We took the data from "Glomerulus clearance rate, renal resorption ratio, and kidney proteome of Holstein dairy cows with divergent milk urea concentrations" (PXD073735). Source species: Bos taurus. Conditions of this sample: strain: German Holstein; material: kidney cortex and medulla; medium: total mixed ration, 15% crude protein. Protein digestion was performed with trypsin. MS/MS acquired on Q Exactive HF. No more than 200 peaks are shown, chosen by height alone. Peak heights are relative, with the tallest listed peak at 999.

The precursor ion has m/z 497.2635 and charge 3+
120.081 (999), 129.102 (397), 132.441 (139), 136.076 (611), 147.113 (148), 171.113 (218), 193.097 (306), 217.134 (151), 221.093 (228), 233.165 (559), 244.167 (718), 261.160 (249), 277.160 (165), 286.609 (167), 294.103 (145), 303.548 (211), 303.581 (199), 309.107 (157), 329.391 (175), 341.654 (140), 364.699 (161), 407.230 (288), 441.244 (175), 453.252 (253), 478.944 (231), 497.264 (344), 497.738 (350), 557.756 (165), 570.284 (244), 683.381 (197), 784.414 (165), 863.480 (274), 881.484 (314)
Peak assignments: imm. F at 120.081 | y1-H2O at 129.102 | imm. Y at 136.076 | y1 at 147.113 | internal GY-CO at 193.097 | internal GY at 221.093 | a2 at 233.165 | y2 at 244.167 | b2 at 261.160 | y3 at 407.230 | y7^2 at 441.244 | precursor^3 at 497.264 | y4 at 570.284 | y5 at 683.381 | y6 at 784.414 | y7-H2O at 863.480 | y7 at 881.484
Interpretation: LFGYQPTIYYPK
Confidence: very strong
Modified residues: none; Elemental formula: C75H104N14O18; Precursor mass error: +2.3 ppm; Intensity explained: 67%; Measured neutral mass: 1488.769 Da